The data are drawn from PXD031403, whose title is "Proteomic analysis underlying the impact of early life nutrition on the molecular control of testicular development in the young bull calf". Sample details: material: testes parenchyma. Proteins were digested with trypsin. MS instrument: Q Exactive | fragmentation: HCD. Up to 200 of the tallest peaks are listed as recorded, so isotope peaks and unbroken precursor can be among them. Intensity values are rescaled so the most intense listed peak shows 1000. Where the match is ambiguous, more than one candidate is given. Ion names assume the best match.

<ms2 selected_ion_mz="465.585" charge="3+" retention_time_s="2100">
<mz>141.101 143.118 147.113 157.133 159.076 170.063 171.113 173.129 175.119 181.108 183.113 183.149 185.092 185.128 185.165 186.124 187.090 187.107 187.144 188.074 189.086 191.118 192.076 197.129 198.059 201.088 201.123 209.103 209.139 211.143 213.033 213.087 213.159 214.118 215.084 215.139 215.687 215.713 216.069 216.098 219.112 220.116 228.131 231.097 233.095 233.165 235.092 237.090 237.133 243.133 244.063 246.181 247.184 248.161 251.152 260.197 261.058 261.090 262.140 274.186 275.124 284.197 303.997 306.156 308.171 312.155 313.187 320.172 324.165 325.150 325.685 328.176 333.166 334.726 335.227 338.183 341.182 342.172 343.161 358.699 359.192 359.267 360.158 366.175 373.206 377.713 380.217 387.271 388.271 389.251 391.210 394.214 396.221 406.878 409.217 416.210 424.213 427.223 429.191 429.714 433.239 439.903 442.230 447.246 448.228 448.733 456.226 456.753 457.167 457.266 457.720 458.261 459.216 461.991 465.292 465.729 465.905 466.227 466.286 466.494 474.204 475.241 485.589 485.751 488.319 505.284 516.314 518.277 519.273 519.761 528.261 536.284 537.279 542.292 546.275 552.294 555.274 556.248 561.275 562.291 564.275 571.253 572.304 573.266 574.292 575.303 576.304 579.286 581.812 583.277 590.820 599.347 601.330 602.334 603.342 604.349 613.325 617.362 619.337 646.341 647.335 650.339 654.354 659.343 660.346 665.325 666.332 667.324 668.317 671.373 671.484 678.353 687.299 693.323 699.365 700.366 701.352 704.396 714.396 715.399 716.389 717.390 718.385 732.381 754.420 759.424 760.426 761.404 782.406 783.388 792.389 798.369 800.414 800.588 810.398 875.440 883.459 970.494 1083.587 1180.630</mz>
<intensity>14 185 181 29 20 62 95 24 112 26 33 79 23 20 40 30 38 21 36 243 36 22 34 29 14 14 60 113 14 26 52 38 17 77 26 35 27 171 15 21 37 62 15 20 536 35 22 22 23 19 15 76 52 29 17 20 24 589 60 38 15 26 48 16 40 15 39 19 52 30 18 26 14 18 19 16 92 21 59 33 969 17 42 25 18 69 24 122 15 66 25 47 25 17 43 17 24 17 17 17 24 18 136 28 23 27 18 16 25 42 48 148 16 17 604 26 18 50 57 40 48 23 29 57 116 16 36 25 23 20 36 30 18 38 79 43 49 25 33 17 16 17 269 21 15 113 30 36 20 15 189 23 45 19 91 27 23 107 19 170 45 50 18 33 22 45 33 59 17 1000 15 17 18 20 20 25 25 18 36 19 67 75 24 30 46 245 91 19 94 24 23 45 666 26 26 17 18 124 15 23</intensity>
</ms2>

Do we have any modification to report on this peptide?
No, none.

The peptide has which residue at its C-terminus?
The residue is arginine (R).

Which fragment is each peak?
359.192 y6 2+
387.271 y3
175.119 y1
603.342 y5
717.390 y6
324.165 b3
274.186 y2
579.286 b6
516.314 y4
561.275 b11 2+
536.284 y10 2+
604.349 y5 13C
700.366 y6-NH3
792.389 b8
187.107 b2
699.365 y6-H2O
654.354 y12 2+
678.353 b7
306.156 b3-H2O
388.271 y3 13C

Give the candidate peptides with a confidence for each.
SVHPGTVNSELVR (confidence 0.99)